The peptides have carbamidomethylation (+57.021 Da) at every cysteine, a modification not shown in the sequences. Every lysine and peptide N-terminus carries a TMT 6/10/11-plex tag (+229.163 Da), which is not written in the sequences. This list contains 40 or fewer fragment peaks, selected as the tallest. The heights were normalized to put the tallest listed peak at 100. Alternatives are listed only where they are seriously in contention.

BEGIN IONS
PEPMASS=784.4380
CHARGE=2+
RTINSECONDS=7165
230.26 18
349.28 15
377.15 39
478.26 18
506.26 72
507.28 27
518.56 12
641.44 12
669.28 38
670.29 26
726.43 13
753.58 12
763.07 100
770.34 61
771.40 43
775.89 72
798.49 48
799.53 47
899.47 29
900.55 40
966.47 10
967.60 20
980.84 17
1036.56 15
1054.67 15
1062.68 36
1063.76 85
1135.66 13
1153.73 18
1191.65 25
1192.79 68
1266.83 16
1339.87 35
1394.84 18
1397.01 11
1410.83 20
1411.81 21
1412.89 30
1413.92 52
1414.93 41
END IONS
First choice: FEYTPVSVLGAR, probability 90%
Molecular formula: C70[13C]4H115N16[15N]O20 | Error: +0.4 ppm | Intensity explained: 33% | Bonds covered: 5 of 11 | Source protein: Microtubule-associated protein (PAPYR_2666, A0ABQ8UT06) | Position in protein: 612-623
Matched peaks: 506.26 b2; 770.34 b4; 798.49 y8; 377.15 b1; 669.28 b3; 1062.68 y10; 899.47 y9; 507.28 b2 iso1; 1191.65 y11; 478.26 a2; 349.28 a1; 641.44 a3; 966.47 b6

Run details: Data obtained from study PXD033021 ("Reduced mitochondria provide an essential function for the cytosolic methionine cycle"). Organism(s): Paratrimastix pyriformis. Conditions of this sample: material: cells; tmt channels: differential centrifugation subcellular fractions (LOPIT). Enzyme: trypsin. The measurements used Orbitrap Fusion as the mass spectrometer and CID for fragmentation. Fragment masses are of low resolution, good to about 0.5 m/z.